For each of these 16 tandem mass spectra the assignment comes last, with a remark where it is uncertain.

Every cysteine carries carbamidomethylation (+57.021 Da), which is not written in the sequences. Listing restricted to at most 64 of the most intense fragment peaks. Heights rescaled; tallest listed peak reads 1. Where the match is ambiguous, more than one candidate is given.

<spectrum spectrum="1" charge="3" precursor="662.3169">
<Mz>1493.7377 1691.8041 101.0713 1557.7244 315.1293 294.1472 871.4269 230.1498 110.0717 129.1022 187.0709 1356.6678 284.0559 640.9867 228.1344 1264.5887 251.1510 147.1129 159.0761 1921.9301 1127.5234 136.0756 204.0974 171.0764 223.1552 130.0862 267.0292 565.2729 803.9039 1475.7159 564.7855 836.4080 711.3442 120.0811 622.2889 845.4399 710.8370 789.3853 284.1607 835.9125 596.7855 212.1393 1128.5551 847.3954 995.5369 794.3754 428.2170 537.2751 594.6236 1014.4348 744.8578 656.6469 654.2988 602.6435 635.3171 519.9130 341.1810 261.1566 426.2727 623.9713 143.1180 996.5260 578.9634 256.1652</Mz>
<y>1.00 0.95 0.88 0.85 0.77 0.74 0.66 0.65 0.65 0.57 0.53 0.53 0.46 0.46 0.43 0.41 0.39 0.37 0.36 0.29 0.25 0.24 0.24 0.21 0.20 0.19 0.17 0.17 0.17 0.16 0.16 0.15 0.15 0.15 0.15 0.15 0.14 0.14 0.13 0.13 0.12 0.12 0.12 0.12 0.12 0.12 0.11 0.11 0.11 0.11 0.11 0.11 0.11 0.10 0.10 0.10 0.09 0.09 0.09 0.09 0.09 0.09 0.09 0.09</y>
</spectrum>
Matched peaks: 147.1129 is y1 +K | 294.1472 is y2 +M[Oxidation] | 596.7855 is y10^2+ | 654.2988 is y11^2+ +D | 710.8370 is y12^2+ +L | 1557.7244 is y13 +H | 835.9125 is y14^2+ +L | 623.9713 is y16^3+ +AQ | 187.0709 is b2 +DA | 315.1293 is b3 +Q | 428.2170 is b4 +L | 565.2729 is b5 +H | 1691.8041 is b15 | 129.1022 is y1-H2O | 130.0862 is y1-NH3 | 230.1498 is y2-CH4SO | 564.7855 is y10-CH4SO^2+ | 1356.6678 is y12-CH4SO | 1493.7377 is y13-CH4SO | 159.0761 is a2 | 537.2751 is a5 | 640.9867 is precursor-CH4SO^3+ | 656.6469 is precursor-NH3^3+ | 101.0713 is immonium Q | 110.0717 is immonium H | 711.3442 is y12^2+ 13C | 836.4080 is y14^2+ 13C
Match: DAQLHLDEAIRGQEDM[Oxidation]K
How sure: 0.99
Formula: C81H133N25O31S; Bonds covered: 9 of 16; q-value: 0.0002

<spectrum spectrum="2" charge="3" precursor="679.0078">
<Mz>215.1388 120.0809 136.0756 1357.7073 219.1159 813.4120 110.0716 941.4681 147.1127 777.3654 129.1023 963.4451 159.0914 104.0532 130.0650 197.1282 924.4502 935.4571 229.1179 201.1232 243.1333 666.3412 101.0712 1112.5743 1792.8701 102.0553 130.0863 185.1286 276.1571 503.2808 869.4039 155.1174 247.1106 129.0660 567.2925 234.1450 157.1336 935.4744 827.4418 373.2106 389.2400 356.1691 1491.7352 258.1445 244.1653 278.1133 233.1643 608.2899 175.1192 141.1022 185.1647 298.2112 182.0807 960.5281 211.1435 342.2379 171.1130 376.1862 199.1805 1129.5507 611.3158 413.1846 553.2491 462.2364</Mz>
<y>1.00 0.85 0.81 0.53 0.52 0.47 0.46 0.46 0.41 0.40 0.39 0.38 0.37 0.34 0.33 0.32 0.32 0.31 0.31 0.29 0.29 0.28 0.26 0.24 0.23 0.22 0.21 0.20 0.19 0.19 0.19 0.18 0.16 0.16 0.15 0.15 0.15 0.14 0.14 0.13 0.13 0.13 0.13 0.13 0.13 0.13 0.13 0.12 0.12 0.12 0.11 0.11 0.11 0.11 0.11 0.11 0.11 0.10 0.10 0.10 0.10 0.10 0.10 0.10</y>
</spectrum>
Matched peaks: 147.1127 is y1 +K | 276.1571 is y2 +E | 389.2400 is y3 +L | 503.2808 is y4 +N | 666.3412 is y5 +Y | 813.4120 is y6 +F | 941.4681 is y7 +Q | 1491.7352 is y11 | 1792.8701 is y14 +MGL | 243.1333 is b2 +EI | 129.1023 is y1-H2O | 130.0863 is y1-NH3 | 258.1445 is y2-H2O | 924.4502 is y7-NH3 | 462.2364 is y7-H2O^2+ | 413.1846 is b4-H2O | 777.3654 is b7-H2O | 963.4451 is b8-H2O | 102.0553 is a1 | 215.1388 is a2 | 171.1130 is int. GL | 278.1133 is int. YN | 101.0712 is immonium Q | 104.0532 is immonium M | 110.0716 is immonium H | 120.0809 is immonium F | 136.0756 is immonium Y | 159.0914 is immonium W
Match: EIMGLHNWIQFYNLEK
How sure: 0.99
Formula: C95H139N23O25S; Bonds covered: 9 of 15; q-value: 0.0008

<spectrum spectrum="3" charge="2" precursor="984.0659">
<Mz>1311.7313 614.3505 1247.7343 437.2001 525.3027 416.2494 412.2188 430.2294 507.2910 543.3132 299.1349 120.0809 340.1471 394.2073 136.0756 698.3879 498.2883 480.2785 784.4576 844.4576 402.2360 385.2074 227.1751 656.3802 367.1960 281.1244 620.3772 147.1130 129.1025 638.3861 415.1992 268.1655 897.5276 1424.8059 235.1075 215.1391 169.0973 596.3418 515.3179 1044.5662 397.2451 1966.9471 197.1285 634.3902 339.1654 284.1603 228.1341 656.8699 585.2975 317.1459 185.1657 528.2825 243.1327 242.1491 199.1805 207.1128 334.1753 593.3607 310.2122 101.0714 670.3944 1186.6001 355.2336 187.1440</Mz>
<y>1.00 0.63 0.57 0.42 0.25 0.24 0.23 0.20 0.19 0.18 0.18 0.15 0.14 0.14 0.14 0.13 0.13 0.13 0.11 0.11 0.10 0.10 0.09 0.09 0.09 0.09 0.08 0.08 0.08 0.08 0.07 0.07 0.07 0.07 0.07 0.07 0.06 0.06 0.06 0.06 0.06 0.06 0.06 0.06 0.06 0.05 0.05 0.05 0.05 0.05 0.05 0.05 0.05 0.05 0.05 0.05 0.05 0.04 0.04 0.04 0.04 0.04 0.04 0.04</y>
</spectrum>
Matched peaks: 147.1130 is y1 +K | 416.2494 is y4 +PTA | 614.3505 is y6 +PT | 784.4576 is y8 +GI | 897.5276 is y9 +L | 1044.5662 is y10 +M[Oxidation] | 1311.7313 is y13 +PAV | 1424.8059 is y14 +L | 317.1459 is b4 | 430.2294 is b5 +I | 543.3132 is b6 +L | 129.1025 is y1-H2O | 596.3418 is y6-H2O | 1247.7343 is y13-CH4SO | 299.1349 is b4-H2O | 412.2188 is b5-H2O | 525.3027 is b6-H2O | 638.3861 is b7-H2O | 101.0714 is a2 | 402.2360 is a5 | 515.3179 is a6 | 169.0973 is int. PA | 187.1440 is int. TI-CO | 197.1285 is int. TI-H2O | 199.1805 is int. IL-CO | 215.1391 is int. TI | 227.1751 is int. IL | 268.1655 is int. PAV | 415.1992 is int. PAVM[Oxidation] | 528.2825 is int. PAVM[Oxidation]L
Match: AGSTILLPAVM[Oxidation]LGIPTPTAK
How sure: 0.99
Formula: C89H155N21O26S; Bonds covered: 10 of 19; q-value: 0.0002

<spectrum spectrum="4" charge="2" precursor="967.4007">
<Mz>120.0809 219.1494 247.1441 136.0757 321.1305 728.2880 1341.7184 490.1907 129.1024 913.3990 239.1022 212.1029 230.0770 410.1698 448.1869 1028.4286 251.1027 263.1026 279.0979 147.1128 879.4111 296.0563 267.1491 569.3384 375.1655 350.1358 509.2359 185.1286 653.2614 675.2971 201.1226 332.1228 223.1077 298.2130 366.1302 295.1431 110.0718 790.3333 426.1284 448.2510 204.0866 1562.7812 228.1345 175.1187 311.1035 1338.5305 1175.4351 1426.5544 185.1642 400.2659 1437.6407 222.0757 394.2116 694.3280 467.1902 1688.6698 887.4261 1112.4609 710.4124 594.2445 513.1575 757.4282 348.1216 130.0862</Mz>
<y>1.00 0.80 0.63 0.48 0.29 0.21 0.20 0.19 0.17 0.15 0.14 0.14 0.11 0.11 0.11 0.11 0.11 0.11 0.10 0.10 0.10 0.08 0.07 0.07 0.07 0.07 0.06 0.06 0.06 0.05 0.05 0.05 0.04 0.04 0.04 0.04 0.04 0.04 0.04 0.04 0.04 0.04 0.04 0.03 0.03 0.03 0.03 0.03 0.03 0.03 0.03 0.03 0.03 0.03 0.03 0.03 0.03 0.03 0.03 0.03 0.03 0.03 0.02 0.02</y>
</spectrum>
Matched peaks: none made
Match: none found

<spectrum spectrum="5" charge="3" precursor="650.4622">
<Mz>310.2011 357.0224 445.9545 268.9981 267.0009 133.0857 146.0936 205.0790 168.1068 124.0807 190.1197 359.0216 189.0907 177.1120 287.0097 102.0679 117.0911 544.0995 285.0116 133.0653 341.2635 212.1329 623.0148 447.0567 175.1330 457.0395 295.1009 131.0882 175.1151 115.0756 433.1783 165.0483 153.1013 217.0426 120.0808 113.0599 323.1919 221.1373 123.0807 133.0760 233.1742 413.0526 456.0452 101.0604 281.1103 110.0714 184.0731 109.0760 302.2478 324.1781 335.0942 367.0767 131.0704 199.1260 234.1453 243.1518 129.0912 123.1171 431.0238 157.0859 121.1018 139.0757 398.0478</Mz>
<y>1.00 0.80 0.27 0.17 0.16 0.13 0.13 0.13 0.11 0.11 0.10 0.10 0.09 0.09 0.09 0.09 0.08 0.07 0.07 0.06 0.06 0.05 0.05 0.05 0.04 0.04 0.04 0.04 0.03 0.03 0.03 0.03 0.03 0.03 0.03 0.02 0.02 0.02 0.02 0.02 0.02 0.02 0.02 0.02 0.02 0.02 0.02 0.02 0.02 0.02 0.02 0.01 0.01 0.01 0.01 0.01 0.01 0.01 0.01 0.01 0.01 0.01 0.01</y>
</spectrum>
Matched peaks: none made
Match: unidentified

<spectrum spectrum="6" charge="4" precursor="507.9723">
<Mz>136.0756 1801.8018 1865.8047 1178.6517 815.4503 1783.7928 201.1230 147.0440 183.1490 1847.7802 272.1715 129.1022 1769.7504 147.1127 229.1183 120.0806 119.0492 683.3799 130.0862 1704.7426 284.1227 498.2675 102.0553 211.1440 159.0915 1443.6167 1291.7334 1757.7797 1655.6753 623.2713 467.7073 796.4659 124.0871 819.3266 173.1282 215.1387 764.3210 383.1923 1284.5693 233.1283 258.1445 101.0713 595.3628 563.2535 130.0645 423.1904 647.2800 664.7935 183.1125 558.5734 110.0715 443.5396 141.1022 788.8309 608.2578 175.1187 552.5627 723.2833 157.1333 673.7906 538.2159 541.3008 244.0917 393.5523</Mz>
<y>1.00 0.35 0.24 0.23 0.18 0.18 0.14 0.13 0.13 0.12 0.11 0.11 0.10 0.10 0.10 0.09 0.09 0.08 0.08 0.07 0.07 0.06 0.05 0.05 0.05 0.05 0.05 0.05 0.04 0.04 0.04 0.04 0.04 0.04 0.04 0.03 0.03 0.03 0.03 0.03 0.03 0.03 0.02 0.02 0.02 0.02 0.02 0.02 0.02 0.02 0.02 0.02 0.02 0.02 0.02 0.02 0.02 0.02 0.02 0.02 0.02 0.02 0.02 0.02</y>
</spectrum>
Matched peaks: none made
Match: unidentified

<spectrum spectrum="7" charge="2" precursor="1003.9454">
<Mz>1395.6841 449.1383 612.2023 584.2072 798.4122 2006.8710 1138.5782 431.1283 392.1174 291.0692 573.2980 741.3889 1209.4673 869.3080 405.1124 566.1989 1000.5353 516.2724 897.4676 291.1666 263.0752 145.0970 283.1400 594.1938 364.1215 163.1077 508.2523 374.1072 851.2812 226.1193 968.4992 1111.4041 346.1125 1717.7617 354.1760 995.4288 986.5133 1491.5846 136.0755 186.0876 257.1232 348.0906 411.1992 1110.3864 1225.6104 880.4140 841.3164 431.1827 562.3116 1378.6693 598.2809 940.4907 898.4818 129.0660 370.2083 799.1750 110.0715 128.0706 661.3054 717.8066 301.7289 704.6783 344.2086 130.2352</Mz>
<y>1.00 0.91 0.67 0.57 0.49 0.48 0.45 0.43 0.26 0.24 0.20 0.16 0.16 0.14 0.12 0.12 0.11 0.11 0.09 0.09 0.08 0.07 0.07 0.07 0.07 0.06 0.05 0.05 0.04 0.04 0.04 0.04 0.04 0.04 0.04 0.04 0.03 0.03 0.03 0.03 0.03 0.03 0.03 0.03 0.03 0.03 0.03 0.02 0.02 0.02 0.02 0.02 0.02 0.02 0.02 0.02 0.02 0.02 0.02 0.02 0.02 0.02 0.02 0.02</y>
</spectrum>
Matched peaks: none made
Match: no confident match

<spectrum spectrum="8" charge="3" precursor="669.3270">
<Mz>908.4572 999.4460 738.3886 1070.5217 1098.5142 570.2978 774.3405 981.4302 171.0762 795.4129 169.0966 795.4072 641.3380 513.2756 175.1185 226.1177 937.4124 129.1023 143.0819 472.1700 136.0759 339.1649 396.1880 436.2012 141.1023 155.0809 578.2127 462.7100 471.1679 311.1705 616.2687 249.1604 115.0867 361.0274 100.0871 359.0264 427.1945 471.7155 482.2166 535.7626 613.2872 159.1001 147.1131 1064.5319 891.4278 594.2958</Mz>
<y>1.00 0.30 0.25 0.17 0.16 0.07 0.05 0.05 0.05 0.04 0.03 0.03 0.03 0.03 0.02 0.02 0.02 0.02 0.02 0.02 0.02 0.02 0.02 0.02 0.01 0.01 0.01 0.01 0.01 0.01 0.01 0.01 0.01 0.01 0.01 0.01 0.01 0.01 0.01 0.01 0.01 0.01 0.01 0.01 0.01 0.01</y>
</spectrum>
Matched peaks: none made
Match: no reliable match

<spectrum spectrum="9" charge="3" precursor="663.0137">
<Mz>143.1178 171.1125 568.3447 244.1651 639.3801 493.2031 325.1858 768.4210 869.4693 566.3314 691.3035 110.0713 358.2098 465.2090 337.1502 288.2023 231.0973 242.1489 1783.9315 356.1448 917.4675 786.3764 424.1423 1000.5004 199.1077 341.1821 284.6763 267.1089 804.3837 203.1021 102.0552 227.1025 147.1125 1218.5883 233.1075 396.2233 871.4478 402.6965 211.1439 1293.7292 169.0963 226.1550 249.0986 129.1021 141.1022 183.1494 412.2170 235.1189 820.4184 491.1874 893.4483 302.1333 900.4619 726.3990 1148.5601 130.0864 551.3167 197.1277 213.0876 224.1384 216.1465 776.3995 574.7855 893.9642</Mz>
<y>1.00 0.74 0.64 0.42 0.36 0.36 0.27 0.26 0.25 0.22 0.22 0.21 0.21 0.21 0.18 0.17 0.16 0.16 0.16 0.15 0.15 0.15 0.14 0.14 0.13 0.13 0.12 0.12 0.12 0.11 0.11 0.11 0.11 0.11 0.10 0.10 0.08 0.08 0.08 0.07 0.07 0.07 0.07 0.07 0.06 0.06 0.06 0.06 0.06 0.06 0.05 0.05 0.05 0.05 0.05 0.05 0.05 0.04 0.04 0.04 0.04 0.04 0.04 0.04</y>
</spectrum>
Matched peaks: none made
Match: no reliable match

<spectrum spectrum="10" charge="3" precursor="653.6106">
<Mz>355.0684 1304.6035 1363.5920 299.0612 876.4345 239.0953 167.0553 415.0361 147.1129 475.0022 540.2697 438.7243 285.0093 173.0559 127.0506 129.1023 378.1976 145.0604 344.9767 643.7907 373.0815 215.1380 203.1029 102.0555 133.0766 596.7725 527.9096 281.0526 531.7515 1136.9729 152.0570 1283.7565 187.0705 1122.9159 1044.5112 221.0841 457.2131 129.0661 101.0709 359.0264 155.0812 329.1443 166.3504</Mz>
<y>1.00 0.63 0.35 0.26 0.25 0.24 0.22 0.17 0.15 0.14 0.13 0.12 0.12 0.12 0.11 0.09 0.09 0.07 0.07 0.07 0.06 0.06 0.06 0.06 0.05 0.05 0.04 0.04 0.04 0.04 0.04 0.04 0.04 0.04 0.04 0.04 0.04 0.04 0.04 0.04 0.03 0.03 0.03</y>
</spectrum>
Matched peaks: none made
Match: unknown

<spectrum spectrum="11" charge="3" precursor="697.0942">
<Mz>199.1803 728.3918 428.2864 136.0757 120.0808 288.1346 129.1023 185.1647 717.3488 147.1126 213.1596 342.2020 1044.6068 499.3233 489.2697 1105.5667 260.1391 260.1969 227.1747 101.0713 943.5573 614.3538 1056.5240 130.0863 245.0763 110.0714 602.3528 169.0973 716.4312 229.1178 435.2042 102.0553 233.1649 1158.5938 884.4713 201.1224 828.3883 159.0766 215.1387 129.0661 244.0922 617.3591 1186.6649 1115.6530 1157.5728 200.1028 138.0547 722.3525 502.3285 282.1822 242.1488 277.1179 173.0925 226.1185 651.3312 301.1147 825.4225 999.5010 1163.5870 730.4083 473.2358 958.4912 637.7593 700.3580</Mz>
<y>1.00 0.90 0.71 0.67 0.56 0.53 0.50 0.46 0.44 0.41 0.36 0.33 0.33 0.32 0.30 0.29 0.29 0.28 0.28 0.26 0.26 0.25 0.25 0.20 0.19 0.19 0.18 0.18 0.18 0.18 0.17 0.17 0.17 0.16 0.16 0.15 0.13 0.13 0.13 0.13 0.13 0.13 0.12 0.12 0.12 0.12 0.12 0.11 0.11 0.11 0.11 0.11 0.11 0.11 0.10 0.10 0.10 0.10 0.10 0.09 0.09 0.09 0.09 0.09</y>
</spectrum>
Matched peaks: none made
Match: unknown

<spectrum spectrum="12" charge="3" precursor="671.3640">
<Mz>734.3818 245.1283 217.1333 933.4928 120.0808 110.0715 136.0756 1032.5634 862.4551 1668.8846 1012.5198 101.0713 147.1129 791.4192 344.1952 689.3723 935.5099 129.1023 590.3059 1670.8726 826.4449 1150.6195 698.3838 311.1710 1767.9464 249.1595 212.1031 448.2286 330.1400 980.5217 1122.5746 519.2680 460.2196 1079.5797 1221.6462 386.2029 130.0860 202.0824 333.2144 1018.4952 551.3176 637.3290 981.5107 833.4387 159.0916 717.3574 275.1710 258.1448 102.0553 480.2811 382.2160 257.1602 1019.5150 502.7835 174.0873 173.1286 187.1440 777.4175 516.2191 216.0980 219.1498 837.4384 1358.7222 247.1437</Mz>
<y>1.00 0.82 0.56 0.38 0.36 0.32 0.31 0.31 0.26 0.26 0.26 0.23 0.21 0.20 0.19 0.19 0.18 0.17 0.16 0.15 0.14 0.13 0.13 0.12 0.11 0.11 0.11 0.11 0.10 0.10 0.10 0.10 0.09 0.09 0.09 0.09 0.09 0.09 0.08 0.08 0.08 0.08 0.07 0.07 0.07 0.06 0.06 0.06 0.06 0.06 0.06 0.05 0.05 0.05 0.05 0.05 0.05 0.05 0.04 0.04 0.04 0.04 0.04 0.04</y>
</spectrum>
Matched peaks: none made
Match: no confident match

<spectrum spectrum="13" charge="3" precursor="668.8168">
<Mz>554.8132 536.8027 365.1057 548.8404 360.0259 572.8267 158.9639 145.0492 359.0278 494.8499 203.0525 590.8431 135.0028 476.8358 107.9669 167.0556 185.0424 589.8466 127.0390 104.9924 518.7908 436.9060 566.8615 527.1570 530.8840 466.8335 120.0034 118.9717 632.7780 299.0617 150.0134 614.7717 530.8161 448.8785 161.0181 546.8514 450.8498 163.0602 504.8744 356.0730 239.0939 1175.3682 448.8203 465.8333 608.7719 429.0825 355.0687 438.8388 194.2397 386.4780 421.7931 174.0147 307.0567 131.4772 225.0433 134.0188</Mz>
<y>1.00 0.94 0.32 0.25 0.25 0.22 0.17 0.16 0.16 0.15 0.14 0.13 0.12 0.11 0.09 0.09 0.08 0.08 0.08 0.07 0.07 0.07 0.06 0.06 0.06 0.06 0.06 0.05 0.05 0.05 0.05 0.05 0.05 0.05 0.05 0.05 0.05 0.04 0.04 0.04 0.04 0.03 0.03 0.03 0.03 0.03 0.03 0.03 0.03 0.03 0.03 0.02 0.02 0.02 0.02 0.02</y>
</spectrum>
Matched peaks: none made
Match: unknown

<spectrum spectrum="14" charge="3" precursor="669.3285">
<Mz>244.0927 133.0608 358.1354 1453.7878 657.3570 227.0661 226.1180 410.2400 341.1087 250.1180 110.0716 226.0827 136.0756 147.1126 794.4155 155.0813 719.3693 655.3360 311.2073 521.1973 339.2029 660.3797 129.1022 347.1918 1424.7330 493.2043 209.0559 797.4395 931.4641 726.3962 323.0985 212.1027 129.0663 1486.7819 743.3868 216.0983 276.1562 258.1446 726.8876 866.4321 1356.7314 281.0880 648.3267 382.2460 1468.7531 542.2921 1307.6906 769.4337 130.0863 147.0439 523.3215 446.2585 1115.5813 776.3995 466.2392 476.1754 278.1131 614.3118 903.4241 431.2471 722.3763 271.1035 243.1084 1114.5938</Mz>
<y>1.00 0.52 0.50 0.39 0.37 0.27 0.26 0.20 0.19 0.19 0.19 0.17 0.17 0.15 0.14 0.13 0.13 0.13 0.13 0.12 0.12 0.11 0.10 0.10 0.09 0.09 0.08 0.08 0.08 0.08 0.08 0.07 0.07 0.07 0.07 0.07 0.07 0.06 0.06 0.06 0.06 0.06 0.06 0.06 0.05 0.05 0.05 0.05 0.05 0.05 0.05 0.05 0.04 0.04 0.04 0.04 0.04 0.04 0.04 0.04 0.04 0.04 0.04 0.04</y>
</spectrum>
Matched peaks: none made
Match: unknown

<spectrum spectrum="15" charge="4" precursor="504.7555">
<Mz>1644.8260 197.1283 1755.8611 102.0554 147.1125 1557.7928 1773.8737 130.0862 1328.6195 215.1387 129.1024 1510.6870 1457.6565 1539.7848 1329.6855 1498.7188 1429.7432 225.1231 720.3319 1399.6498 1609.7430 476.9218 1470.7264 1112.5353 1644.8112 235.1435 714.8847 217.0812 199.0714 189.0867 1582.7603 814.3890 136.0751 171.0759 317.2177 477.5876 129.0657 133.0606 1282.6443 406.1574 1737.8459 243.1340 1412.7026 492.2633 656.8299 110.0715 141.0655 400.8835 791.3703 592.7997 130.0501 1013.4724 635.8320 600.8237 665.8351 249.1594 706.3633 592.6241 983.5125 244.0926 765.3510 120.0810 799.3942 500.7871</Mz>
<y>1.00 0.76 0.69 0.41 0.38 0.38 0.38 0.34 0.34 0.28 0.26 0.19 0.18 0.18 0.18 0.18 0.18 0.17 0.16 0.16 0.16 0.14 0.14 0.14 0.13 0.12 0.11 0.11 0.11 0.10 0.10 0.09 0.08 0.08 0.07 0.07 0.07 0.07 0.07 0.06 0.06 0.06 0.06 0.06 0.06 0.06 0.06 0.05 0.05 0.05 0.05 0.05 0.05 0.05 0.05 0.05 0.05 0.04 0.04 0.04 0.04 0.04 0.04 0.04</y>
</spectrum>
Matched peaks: 147.1125 is y1 +K | 317.2177 is y3 +AV | 500.7871 is y9^2+ | 600.8237 is y11^2+ +AE | 400.8835 is y11^3+ | 1329.6855 is y12 +E | 714.8847 is y13^2+ +V | 476.9218 is y13^3+ | 1557.7928 is y14 +E | 1644.8260 is y15 +S | 1773.8737 is y16 +E | 243.1340 is b2 +EL | 129.1024 is y1-H2O | 130.0862 is y1-NH3 | 656.8299 is y12-NH3^2+ | 706.3633 is y13-NH3^2+ | 1539.7848 is y14-H2O | 1755.8611 is y16-H2O | 225.1231 is b2-H2O | 102.0554 is a1 | 215.1387 is a2 | 129.0657 is int. GA | 189.0867 is int. ES-CO | 199.0714 is int. ES-H2O | 217.0812 is int. ES | 244.0926 is int. GAD
Match: ELESEVEAEQRRGADAVK
How sure: 0.85
Runners-up: ELESEIDAEQRRGADAVK [0.10]
Formula: C82H138N26O33; Bonds covered: 9 of 17; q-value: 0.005

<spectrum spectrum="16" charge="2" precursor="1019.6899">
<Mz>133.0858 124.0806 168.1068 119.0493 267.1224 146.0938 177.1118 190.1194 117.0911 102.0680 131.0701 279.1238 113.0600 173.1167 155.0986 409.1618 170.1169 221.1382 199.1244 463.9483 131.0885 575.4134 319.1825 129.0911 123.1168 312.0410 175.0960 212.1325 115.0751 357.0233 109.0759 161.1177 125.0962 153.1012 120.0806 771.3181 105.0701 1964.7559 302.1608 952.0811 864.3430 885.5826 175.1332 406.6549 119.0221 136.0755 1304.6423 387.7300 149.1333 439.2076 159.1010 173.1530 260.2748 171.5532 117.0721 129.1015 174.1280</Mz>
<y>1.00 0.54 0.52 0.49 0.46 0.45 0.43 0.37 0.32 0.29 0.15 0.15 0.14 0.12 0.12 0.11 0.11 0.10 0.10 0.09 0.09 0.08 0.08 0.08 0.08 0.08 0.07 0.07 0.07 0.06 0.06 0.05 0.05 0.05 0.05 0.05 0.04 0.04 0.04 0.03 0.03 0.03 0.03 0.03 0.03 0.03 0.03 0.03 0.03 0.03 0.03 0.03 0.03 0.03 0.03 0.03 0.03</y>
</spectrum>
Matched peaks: none made
Match: no peptide assigned

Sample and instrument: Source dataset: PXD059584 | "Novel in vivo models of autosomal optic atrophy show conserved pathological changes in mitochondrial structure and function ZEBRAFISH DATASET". Biological source: Danio rerio. Recorded for this sample: material: larval heads. Cleaved with trypsin. The peptides were measured on Q Exactive. The software merged each recognised isotope cluster into one peak at charge 1.